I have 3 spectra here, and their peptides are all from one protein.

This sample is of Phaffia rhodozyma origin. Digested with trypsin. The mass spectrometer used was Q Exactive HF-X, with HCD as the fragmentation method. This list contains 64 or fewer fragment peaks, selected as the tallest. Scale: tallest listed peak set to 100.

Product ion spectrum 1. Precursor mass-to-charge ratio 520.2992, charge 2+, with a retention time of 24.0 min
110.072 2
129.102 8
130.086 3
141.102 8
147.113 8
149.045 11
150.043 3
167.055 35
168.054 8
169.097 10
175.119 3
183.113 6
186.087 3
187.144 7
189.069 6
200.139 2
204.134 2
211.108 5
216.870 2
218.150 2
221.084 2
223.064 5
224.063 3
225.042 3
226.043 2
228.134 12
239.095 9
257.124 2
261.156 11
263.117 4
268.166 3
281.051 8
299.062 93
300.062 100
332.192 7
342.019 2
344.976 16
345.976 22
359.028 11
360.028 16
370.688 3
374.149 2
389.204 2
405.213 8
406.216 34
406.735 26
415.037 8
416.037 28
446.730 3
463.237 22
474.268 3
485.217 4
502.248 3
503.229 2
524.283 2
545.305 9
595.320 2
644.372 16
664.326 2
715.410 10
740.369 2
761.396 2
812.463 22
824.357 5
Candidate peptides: {"INPAVANAAAK": "99%"}
What each peak is: 129.102 (y1-H2O), 130.086 (y1-NH3), 147.113 (y1), 200.139 (a2), 211.108 (b2-NH3), 218.150 (y2), 228.134 (b2), 406.735 (y9++), 474.268 (y5), 545.305 (y6), 644.372 (y7), 715.410 (y8), 812.463 (y9)

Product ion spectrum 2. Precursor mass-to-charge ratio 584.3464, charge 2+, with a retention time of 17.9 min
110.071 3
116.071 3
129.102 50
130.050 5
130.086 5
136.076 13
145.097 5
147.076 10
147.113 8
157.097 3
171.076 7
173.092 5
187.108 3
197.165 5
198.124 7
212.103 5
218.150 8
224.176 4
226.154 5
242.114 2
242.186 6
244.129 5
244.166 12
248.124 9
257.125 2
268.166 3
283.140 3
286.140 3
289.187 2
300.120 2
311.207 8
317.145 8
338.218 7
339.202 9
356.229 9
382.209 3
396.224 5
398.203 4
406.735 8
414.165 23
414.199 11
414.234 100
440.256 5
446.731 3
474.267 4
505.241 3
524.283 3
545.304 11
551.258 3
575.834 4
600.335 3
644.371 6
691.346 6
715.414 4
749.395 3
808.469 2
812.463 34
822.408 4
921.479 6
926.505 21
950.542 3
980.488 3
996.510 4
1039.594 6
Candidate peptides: {"KINPAVANAAAK": "99%"}
What each peak is: 129.102 (y1-H2O), 130.086 (y1-NH3), 147.113 (y1), 218.150 (y2), 224.176 (b2-H2O), 242.186 (b2), 257.125 (internal ANA), 268.166 (internal PAV), 283.140 (internal NPA), 289.187 (y3), 338.218 (b3-H2O), 339.202 (b3-NH3), 356.229 (b3), 382.209 (internal NPAV), 396.224 (b8-NH3++), 406.735 (y9++), 440.256 (b9++), 474.267 (y5), 524.283 (internal PAVANA), 545.304 (y6), 575.834 (precursor-NH3++), 644.371 (y7), 715.414 (y8), 808.469 (b8), 812.463 (y9), 926.505 (y10), 950.542 (b10), 1039.594 (y11)

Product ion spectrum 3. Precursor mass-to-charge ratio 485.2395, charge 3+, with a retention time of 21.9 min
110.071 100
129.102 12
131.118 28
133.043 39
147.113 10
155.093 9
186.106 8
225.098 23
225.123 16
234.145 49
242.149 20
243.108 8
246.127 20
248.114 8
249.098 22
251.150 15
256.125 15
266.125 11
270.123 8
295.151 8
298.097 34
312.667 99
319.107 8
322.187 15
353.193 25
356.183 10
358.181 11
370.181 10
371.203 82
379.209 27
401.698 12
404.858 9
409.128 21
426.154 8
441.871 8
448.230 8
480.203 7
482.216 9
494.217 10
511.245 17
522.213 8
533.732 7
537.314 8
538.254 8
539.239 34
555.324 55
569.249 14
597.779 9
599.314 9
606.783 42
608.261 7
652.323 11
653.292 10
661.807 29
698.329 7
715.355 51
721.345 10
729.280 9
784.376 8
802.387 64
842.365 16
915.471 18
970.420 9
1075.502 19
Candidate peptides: {"IQHC[Carbamidomethyl]ISC[Carbamidomethyl]AIHSK": "99%"}
What each peak is: 110.071 (immonium H), 129.102 (y1-H2O), 133.043 (immonium C(cam)), 147.113 (y1), 186.106 (y3++), 225.098 (internal HS), 225.123 (b2-NH3), 234.145 (y2), 242.149 (b2), 251.150 (internal IH), 266.125 (internal QH), 270.123 (b4++), 298.097 (internal HC[Carbamidomethyl]), 319.107 (internal SC[Carbamidomethyl]A), 322.187 (internal AIH), 353.193 (y3-H2O), 358.181 (y6++), 370.181 (b6++), 371.203 (y3), 379.209 (b3), 401.698 (y7++), 404.858 (y10+++), 426.154 (internal QHC[Carbamidomethyl]), 482.216 (internal C[Carbamidomethyl]AIH), 511.245 (a4), 522.213 (b4-NH3), 537.314 (y5-H2O), 538.254 (y9++), 539.239 (b4), 555.324 (y5), 597.779 (y10-H2O++), 606.783 (y10++), 652.323 (b5), 661.807 (y11-H2O++), 698.329 (y6-NH3), 715.355 (y6), 721.345 (b6-H2O), 784.376 (y7-H2O), 802.387 (y7), 915.471 (y8), 970.420 (b8), 1075.502 (y9)

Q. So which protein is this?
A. 40S ribosomal protein S26 (A0A0F7SNC7).

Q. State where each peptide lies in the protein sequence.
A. IQHCISCAIHSK (105-116), KINPAVANAAAK (147-158), INPAVANAAAK (148-158).

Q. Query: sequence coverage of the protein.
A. 15% of the protein: 24 of 158 residues.